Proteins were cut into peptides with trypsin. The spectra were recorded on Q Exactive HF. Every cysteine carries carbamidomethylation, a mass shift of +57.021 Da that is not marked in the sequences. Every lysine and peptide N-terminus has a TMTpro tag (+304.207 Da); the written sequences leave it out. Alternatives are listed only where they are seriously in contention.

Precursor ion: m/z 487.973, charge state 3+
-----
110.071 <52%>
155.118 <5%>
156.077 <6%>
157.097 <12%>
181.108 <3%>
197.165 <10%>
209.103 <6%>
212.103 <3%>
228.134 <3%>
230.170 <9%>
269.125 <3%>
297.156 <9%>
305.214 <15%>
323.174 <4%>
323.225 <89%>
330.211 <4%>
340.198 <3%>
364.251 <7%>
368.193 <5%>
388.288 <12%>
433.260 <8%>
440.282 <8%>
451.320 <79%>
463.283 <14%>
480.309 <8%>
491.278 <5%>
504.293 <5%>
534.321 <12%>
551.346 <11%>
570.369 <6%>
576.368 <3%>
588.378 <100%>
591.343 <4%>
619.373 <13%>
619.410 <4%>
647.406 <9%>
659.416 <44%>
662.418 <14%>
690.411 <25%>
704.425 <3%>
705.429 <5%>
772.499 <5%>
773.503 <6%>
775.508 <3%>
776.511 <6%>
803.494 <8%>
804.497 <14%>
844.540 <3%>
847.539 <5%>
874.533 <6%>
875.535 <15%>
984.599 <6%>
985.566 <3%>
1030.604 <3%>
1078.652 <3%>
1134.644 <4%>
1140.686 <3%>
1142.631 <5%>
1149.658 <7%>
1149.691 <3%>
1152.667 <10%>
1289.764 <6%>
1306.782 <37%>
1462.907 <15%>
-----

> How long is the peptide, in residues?
9 residues.

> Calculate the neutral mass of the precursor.
Neutral mass = 3 × (m/z − 1.00728) = 1460.897 Da.

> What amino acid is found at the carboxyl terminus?
K, that is, lysine.

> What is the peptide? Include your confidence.
GVASALAHK [0.98]

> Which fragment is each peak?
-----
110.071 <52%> imm H
155.118 <5%> n/a
156.077 <6%> n/a
157.097 <12%> n/a
181.108 <3%> int AH-CO
197.165 <10%> n/a
209.103 <6%> int AH
212.103 <3%> n/a
228.134 <3%> n/a
230.170 <9%> n/a
269.125 <3%> n/a
297.156 <9%> n/a
305.214 <15%> whole tag
323.174 <4%> n/a
323.225 <89%> n/a
330.211 <4%> y3²⁺
340.198 <3%> n/a
364.251 <7%> n/a
368.193 <5%> n/a
388.288 <12%> n/a
433.260 <8%> n/a
440.282 <8%> n/a
451.320 <79%> y1
463.283 <14%> n/a
480.309 <8%> n/a
491.278 <5%> n/a
504.293 <5%> n/a
534.321 <12%> n/a
551.346 <11%> n/a
570.369 <6%> y2-H2O
576.368 <3%> n/a
588.378 <100%> y2
591.343 <4%> n/a
619.373 <13%> b4
619.410 <4%> n/a
647.406 <9%> n/a
659.416 <44%> y3
662.418 <14%> a5
690.411 <25%> b5
704.425 <3%> n/a
705.429 <5%> n/a
772.499 <5%> y4
773.503 <6%> n/a
775.508 <3%> n/a
776.511 <6%> n/a
803.494 <8%> b6
804.497 <14%> n/a
844.540 <3%> n/a
847.539 <5%> n/a
874.533 <6%> b7
875.535 <15%> n/a
984.599 <6%> n/a
985.566 <3%> n/a
1030.604 <3%> n/a
1078.652 <3%> n/a
1134.644 <4%> n/a
1140.686 <3%> n/a
1142.631 <5%> n/a
1149.658 <7%> n/a
1149.691 <3%> n/a
1152.667 <10%> n/a
1289.764 <6%> n/a
1306.782 <37%> n/a
1462.907 <15%> n/a
-----

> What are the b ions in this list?
b4, b5, b6 and b7.

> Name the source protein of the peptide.
Hemoglobin subunit beta-2 (P11517), residues 137 to 145; the same sequence is also encoded elsewhere (other genes: 4).

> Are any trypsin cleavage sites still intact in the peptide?
None were missed.

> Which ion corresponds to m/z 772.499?
The ion y4 gives the peak at m/z 772.499; it corresponds to the last 4 residues (LAHK), charge 1+.